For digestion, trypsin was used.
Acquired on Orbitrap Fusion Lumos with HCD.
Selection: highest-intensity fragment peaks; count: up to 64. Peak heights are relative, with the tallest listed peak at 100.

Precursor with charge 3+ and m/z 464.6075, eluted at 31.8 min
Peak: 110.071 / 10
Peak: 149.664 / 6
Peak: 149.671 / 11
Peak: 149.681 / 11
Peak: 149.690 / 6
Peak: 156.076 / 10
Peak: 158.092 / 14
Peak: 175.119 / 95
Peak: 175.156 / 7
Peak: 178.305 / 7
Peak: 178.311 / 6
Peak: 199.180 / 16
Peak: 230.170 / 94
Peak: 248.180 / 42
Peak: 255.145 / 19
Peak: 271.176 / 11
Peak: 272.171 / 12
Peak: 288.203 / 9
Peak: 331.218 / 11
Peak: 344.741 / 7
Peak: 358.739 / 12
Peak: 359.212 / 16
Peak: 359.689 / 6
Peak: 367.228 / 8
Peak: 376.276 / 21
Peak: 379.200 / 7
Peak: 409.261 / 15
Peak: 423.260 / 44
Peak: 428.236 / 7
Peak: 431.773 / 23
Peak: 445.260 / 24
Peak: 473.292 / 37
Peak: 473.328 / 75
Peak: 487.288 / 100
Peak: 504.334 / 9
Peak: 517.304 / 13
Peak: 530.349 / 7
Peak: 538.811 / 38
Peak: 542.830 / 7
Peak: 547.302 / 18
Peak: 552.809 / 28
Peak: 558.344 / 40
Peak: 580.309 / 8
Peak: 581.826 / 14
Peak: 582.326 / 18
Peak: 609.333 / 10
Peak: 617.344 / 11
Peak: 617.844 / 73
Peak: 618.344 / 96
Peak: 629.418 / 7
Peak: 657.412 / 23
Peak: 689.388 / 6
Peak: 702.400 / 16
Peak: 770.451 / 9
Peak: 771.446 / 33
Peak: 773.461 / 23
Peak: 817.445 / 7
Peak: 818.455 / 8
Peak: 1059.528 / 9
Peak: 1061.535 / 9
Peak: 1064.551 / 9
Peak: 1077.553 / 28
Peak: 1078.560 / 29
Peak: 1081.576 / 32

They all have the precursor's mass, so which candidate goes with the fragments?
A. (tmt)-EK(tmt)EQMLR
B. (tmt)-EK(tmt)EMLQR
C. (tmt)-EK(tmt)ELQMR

A, that is, (tmt)-EK(tmt)EQMLR.

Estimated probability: 0.99
Peak identities: 175.119 (y1), 288.203 (y2), 547.302 (y4), 517.304 (y6^2), 359.212 (b1), 358.739 (b2^2), 423.260 (b3^2), 487.288 (b4^2), 552.809 (b5^2), 158.092 (y1-NH3), 271.176 (y2-NH3), 331.218 (a1), 230.170 (cleaved tag)